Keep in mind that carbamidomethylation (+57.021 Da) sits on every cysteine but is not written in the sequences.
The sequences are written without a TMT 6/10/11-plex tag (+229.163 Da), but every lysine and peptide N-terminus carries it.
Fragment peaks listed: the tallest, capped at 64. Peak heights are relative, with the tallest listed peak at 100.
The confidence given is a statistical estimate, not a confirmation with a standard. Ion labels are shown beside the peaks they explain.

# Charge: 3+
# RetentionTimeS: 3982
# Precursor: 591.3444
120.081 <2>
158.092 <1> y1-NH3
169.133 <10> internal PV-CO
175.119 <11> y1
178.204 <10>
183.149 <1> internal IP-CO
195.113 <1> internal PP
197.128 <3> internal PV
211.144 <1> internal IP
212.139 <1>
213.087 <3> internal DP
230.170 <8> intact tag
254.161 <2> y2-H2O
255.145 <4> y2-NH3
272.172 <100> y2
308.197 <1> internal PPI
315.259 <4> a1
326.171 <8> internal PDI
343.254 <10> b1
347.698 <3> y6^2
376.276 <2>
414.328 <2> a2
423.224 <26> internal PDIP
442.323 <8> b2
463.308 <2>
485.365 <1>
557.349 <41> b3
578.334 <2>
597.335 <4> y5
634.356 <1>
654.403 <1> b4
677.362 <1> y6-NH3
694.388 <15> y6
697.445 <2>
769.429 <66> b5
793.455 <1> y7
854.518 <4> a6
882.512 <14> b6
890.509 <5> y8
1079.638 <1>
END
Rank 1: LVDPDIPVPPIDPR - 0.99
PTMs: only the fixed ones; Formula: C79[13C]4H135N18[15N]O23; Matched intensity: 94%; Neutral mass: 1771.011 Da; Stretches of unproven order: P10-D12

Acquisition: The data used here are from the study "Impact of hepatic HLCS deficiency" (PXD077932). Sample source (organism): Mus musculus. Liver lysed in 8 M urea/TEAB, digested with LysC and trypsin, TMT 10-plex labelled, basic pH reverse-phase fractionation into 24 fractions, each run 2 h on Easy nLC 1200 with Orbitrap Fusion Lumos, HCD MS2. Recorded for this sample: run type: fraction series; material: liver; genotype: Hlcs floxed; time: 24 h fasted; tmt mix: eGFP-injected control and iCre-injected Hlcs liver knockout; fraction: 13. Proteolysis: trypsin. Instrument: Orbitrap Fusion Lumos; fragmentation: HCD.